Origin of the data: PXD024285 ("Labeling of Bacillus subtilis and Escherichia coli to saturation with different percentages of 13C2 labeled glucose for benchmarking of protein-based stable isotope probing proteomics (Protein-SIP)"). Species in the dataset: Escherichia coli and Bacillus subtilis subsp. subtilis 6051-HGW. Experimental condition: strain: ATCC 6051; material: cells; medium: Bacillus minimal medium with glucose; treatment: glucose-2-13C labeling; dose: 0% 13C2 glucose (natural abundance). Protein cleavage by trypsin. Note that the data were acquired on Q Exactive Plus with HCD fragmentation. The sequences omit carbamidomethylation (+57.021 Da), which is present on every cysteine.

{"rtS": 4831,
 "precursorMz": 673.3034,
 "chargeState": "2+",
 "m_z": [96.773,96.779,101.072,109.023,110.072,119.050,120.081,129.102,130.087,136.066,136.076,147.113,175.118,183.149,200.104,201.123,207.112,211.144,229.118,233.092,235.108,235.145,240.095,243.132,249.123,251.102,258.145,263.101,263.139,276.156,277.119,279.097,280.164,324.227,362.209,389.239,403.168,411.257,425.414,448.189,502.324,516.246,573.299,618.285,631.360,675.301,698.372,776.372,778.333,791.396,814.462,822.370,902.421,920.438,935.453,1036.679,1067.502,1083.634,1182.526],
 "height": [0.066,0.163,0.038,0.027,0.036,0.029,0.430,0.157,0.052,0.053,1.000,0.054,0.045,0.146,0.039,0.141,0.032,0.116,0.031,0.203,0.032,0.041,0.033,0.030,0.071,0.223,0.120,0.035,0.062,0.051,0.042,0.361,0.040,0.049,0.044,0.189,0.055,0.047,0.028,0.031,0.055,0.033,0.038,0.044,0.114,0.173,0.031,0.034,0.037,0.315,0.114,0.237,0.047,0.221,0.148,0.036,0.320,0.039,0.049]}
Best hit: YDFECEILEK (99%)
PTMs: only the fixed ones
Intensity explained: 61%
Backbone bonds with an ion: 9 of 9
Source protein: Probable cytosol aminopeptidase (pepA, O32106)
Residues: 208-217
Taxon: Bacillus subtilis
Order not fixed by the main ion series: none
Matched peaks: imm. Y 136.076; imm. F 120.081; b2 279.097; y8 1067.502; y6 791.396; a2 251.102; y7 920.438; y3 389.239; y1-H2O 129.102; y2-H2O 258.145; y5 631.360; internal FE-CO 249.123; y4 502.324; y1 147.113; y1-NH3 130.087; y2 276.156; y9 1182.526; y7-H2O 902.421; internal FE 277.119; internal DF 263.101; internal CEIL 516.246; internal DF-CO 235.108; internal EI 243.132